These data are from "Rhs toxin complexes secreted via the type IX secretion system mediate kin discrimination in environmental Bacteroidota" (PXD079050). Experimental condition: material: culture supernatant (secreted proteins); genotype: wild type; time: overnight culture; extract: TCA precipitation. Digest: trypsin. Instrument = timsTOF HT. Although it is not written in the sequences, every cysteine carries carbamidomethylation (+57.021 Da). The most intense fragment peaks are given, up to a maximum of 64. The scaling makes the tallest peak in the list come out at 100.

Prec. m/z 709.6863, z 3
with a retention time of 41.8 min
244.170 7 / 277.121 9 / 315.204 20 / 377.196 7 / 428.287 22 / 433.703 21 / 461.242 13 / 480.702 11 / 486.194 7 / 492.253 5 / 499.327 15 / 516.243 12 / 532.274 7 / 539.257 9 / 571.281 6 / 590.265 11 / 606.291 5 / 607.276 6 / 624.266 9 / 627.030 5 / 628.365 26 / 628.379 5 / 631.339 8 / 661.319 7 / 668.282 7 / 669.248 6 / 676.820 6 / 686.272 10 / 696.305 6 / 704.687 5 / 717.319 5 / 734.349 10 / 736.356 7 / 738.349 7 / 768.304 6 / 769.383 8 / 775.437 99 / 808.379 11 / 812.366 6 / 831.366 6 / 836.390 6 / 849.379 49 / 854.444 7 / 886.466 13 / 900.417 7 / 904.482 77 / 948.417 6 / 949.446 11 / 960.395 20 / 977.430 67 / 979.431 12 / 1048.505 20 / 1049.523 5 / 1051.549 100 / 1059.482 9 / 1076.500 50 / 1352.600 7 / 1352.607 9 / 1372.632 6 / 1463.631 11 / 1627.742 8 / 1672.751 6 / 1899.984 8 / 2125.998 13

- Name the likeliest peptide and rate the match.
  YKAENQDQVFEFEAIAPK
Estimated probability: 99%

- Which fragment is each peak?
  y9 1051.549
y7 775.437
y8 904.482
b8 977.430
b9 1076.500
b7 849.379
y6 628.365
y4 428.287
a9 1048.505
b8-NH3 960.395
y3 315.204
y5 499.327
int. FEAI 461.242
y8-H2O 886.466
a8 949.446
b8-NH3^2+ 480.702
b6 734.349
b9-NH3 1059.482
int. FE 277.121
b11 1352.607
y11-NH3^2+ 631.339
y2 244.170
int. NQDQ 486.194
b7-H2O 831.366
b11^2+ 676.820
b5 606.291
b4 492.253
b6-NH3 717.319

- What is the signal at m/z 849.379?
  The ion at m/z 849.379 is b7, corresponding to the first 7 residues (YKAENQD), charge 1+.

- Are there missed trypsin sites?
  Cleavage was missed after K2, for a total of 1.

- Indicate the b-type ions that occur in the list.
  b4, b5, b6, b7, b8, b9 and b11.